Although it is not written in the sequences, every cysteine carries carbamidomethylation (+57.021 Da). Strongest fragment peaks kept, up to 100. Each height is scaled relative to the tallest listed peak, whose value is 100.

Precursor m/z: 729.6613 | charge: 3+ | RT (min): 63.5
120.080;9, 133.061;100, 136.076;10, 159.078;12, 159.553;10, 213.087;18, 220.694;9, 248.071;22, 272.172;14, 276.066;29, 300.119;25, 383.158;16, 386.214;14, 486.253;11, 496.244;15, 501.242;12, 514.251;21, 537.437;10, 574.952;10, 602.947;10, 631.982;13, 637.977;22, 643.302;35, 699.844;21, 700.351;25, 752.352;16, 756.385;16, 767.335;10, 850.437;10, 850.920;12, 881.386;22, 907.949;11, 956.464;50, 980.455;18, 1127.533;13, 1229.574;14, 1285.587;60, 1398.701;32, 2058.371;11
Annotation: y11 at 1285.587 | y17++ at 956.464 | y11++ at 643.302 | b2 at 276.066 | y12++ isotope at 700.351 | int. PDS at 300.119 | a2 at 248.071 | y17+++ at 637.977 | y7 at 881.386 | int. PDSTL at 514.251 | y12++ at 699.844 | int. PD at 213.087 | y8 at 980.455 | y6 at 752.352 | y13++ at 756.385 | y2 at 272.172 | y3 at 386.214 | y9 at 1127.533 | int. GT at 159.078 | y4 at 501.242 | y16++ at 907.949 | y15++ at 850.437 | Imm-F at 120.080
Candidate: DCPDSTLLGTFVENHDNPR [high, 99%]
Chemical formula: C91H139N27O34S
Precursor error: -3.6 ppm
Explained intensity: 63%
Cleavages seen: 13 of 18
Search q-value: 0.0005
Order not shown by the fragments: D1-C2, S5-T6, G9-T10, N14-H15, P18-R19

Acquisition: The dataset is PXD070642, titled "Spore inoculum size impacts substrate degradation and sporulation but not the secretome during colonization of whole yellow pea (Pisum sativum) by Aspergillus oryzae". The study's record names Lathyrus oleraceus and Aspergillus oryzae RIB40. Conditions of this sample: material: aqueous extract of colonized pea; time: 7 days; medium: whole yellow pea (solid-state fermentation). Digest: trypsin. Acquired on Orbitrap Exploris 480.